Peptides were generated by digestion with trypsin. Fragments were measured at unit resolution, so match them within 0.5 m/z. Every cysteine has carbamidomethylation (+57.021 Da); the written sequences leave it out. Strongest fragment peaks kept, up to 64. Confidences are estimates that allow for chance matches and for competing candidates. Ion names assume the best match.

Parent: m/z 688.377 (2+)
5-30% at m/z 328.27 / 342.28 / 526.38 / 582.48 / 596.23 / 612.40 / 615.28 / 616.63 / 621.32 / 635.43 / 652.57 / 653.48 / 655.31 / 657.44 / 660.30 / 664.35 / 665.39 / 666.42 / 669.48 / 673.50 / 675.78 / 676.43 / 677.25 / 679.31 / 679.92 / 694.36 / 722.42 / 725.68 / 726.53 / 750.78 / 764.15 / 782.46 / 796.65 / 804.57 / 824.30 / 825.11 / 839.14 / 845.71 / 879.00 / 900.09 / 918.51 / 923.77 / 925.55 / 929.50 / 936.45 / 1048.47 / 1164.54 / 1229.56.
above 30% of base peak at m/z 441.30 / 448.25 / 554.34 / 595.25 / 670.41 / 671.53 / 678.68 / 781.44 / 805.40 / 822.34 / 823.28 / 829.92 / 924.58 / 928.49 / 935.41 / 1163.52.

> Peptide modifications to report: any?
No, there is none to report.

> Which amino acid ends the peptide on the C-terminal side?
Lysine (K)

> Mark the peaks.
448.25,y4
595.25,y5 +F
694.36,y6 +V
822.34,y7 +Q
935.41,y8 +L
1048.47,y9 +L
1163.52,y10 +D
582.48,y10++
328.27,b3 +VID
441.30,b4 +L
554.34,b5 +L
781.44,b7 +QV
928.49,b8 +F
1229.56,b11 +DDA
664.35,b6-H2O
665.39,b6-NH3
526.38,a5
679.31,precursor-H2O++
596.23,y5 isotope
782.46,b7 isotope
823.28,y7 isotope
929.50,b8 isotope
936.45,y8 isotope
1164.54,y10 isotope

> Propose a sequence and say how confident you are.
VIDLLQVFDDAK - firm, 99%